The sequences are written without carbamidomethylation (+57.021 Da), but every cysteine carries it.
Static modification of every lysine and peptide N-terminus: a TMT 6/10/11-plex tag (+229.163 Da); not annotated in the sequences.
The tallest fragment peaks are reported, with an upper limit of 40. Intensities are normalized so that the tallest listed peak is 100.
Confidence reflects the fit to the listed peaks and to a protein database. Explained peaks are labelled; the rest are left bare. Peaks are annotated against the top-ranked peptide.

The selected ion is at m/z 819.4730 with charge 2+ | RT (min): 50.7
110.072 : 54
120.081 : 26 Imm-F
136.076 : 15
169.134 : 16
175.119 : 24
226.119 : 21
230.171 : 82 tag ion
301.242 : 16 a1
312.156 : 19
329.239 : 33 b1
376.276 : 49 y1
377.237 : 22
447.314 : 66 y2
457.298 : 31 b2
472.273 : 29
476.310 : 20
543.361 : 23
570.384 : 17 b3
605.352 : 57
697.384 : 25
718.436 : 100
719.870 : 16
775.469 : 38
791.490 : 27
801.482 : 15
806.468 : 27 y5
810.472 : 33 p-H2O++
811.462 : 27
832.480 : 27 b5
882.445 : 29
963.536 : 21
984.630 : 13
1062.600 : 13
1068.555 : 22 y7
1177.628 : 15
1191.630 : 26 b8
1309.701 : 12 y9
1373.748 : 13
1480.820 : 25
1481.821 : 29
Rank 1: VQIFDLMDAK
Assignment confidence: very strong, 99%
Modified residues: only the fixed ones
Chemical formula: C69[13C]8H126N14[15N]2O20S
Theoretical neutral mass: 1636.9264 Da
Share of listed intensity explained: 40%
Bond coverage: 6 of 9
Source protein: Serine/threonine-protein kinase Nek7 (Nek7, D3ZBE5)
Protein's organism: Rattus norvegicus
Measured neutral mass: 1636.931 Da
Order not shown by the fragments: F4-D5, L6-D8

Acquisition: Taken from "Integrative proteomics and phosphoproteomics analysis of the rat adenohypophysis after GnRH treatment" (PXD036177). Source organism: Rattus norvegicus. The sample: material: adenohypophysis; multiplexed conditions: negative control and GnRH (gonadorelin) treated. For digestion, trypsin was used. Recorded with HCD fragmentation (instrument: Q Exactive HF).